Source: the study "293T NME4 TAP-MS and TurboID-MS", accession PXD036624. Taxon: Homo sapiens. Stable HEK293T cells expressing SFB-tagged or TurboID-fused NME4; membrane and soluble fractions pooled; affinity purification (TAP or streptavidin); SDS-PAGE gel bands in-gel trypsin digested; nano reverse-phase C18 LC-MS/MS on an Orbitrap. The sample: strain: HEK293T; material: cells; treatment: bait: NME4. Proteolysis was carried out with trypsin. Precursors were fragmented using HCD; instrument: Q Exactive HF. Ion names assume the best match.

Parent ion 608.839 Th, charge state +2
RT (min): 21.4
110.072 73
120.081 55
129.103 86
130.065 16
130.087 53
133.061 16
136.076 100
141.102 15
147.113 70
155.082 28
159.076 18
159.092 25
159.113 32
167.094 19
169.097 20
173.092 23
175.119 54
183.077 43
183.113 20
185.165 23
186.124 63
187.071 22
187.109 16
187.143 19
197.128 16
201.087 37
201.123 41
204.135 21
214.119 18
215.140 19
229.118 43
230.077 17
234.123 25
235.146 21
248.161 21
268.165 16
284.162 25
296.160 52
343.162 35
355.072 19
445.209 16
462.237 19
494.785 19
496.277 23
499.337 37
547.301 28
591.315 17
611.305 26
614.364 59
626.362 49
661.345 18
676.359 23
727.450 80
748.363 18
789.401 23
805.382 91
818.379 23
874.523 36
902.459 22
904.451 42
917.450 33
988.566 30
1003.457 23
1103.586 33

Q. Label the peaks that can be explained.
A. 120.08 = imm(F) | 129.10 = y1-H2O | 130.09 = y1-NH3 | 147.11 = y1 | 201.12 = a2 | 229.12 = b2 | 343.16 = b3 | 494.79 = y8 2+ | 499.34 = y4 | 614.36 = y5 | 727.45 = y6 | 874.52 = y7 | 988.57 = y8 | 1103.59 = y9

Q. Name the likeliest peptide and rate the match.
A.
1) LDNFIN[+0.9840]RPVK, probability 0.99

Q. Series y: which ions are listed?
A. y1, y4, y5, y6, y7, y8 and y9.

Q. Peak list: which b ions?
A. b2 and b3.

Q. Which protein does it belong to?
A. Bifunctional ligase/repressor BirA (birA, P06709, Escherichia coli), residues 268 to 277.

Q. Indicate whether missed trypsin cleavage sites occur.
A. None were missed.